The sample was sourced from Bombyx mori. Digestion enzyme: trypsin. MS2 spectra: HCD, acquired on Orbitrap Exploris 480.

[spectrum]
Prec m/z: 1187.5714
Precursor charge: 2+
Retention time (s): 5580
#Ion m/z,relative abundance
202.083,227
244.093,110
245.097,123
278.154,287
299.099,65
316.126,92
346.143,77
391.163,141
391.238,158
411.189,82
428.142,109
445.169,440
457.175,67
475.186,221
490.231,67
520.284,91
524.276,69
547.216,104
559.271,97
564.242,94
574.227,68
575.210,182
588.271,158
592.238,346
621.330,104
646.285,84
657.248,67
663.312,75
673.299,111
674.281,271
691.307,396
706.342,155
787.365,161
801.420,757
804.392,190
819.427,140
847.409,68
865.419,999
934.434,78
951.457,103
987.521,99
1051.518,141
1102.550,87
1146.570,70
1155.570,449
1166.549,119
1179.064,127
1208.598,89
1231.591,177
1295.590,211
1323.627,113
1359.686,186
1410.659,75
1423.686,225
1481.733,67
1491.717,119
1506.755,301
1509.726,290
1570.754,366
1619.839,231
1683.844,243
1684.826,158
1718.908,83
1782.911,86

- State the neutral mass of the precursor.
  That works out to 2373.128 Da: (m/z − 1.00728) × 2.

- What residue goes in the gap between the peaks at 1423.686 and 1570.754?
  The peaks are 147.068 apart, matching phenylalanine (F) with residue mass 147.068.

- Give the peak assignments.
  y7	865.419
y7-CH4SO	801.420
precursor-CH4SO^2	1155.570
b4	445.169
b6	691.307
y13	1570.754
b5	592.238
y13-CH4SO	1506.755
b13	1509.726
y2	278.154
b6-NH3	674.281
y14	1683.844
y14-CH4SO	1619.839
b2	202.083
y12	1423.686
int(PM(+15.99)TE)	475.186
y11	1295.590
b7	804.392
y12-CH4SO	1359.686
b5-NH3	575.210
y11-CH4SO	1231.591
b7-NH3	787.365
int(PM(+15.99)TEI)	588.271
y3	391.238
int(NEF)	391.163
y9	1051.518
precursor-NH3^2	1179.064
int(PM(+15.99))	245.097
b13-H2O	1491.717
y10	1166.549
b11	1323.627
b6-H2O	673.299
int(NE)	244.093
b4-NH3	428.142
y5	621.330
b8	951.457
y9-CH4SO	987.521
a5	564.242
b3	316.126
y4	520.284
b10	1208.598
y10-CH4SO	1102.550
y15	1782.911
y15-CH4SO	1718.908
b8-NH3	934.434
int(PM(+15.99)T)	346.143
b12	1410.659
a6	663.312
b5-H2O	574.227
y7-H2O	847.409
int(NEFV)	490.231
a13	1481.733
b3-NH3	299.099

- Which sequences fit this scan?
  NSNEFVIFKEDSVPM(+15.99)TEIMK - 99%

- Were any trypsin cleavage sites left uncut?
  1 missed, following K9.

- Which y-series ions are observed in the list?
  y2, y3, y4, y5, y7, y9, y10, y11, y12, y13, y14 and y15.